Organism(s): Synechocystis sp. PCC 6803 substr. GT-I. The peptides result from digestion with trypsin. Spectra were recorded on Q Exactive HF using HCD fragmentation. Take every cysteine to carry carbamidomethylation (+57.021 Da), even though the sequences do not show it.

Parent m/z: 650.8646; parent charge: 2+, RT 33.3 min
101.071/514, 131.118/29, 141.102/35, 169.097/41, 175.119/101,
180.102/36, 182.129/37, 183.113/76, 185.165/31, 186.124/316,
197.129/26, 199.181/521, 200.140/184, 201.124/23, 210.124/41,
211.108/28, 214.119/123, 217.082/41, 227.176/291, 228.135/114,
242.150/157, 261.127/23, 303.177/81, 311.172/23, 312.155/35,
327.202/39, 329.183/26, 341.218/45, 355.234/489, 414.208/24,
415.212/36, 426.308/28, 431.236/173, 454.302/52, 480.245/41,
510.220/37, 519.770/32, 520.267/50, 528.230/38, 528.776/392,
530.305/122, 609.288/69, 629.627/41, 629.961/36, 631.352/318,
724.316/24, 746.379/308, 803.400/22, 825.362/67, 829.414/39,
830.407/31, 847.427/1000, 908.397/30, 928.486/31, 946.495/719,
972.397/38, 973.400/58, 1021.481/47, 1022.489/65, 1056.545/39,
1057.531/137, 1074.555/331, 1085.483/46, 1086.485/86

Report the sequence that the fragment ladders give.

Precursor: m/z 650.8646; charge: 2+; neutral mass: 1299.715 Da.

Series: y; read from: C-terminus; start: water plus a proton (19.018):
y1 175.119: +156.101 = R
y2 303.177: +128.058 = Q
y3 431.236: +128.059 = Q
y4 530.305: +99.069 = V
y5 631.352: +101.047 = T
y6 746.379: +115.027 = D
y7 847.427: +101.048 = T
y8 946.495: +99.068 = V
y9 1074.555: +128.060 = Q
Subtracting the last y ion from MH+: 226.17 = tentatively L/I + L/I

b ions read from the N-terminal end; the starting point is a proton (1.007):
b2 227.176: +226.169 = tentatively L/I + L/I
b3 355.234: +128.058 = Q
b4 454.302: +99.068 = V

These steps get as far as [226.169 Da]QVTDTVQQR, leaving the gaps open.

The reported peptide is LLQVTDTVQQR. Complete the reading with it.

226.169 Da is LL, whose residues add up to 226.168.
Peptide mass: 1299.715 Da (calculated).

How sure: firm, 99%
Ion assignments:
101.071	immonium Q
175.119	y(1)
183.113	VT-H2O internal
199.181	a(2)
200.140	QV-CO internal
201.124	VT internal
217.082	TD internal
227.176	b(2)
228.135	QV internal
242.150	LQ internal
303.177	y(2)
311.172	QVT-H2O internal
329.183	QVT internal
341.218	LQV internal
355.234	b(3)
414.208	y(3)-NH3
415.212	y(7)-H2O²⁺
426.308	a(4)
431.236	y(3)
454.302	b(4)
528.776	y(9)-H2O²⁺
530.305	y(4)
631.352	y(5)
746.379	y(6)
829.414	y(7)-H2O
830.407	y(7)-NH3
847.427	y(7)
928.486	y(8)-H2O
946.495	y(8)
1056.545	y(9)-H2O
1057.531	y(9)-NH3
1074.555	y(9)
Likely co-fragmented peptide: NVLM[+15.9949]TDEGFEK, charge 2, m/z 649.80; its peaks: b(2) 214.119, b(3) 327.202, y(4) 480.245, y(5) 609.288, y(6) 724.316, y(7) 825.362, y(8) 972.397, y(9) 1085.483